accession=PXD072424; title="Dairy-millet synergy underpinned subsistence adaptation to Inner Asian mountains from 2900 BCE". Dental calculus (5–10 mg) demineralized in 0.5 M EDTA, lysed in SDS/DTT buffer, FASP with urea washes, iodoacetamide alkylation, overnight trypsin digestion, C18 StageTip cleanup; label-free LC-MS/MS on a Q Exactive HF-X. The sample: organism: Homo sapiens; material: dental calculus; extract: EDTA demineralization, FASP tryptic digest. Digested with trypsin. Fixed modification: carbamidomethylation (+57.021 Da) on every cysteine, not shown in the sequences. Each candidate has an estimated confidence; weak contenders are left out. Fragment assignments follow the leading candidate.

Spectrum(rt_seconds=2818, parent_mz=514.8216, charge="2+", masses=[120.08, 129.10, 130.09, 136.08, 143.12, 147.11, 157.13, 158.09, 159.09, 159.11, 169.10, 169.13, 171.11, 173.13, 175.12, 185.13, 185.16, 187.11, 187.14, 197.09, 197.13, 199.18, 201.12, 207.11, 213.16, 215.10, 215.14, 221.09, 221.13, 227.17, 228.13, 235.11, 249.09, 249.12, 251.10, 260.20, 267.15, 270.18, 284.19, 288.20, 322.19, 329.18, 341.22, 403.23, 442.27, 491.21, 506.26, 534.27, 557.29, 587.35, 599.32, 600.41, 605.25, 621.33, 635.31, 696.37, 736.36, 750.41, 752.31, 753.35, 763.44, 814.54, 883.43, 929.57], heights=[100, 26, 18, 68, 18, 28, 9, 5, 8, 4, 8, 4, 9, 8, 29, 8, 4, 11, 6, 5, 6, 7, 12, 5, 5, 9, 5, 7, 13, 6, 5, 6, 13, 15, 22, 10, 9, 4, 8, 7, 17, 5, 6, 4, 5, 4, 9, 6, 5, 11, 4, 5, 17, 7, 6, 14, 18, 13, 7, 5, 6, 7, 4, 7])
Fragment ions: [(147.11, "y1+ +K"), (260.20, "y2+ +L"), (600.41, "y5+ +NLI"), (814.54, "y7+ +TL"), (929.57, "y8+ +D"), (215.10, "b2+ +VD"), (129.10, "y1-H2O+"), (130.09, "y1-NH3+"), (197.09, "b2-H2O+"), (187.11, "a2+")]
ID: VDTLNLILK
Confidence: very likely, 90%
Other possibilities: none
Modifications: none; Calculated mass: 1027.6277 Da; Bonds covered: 5 of 8; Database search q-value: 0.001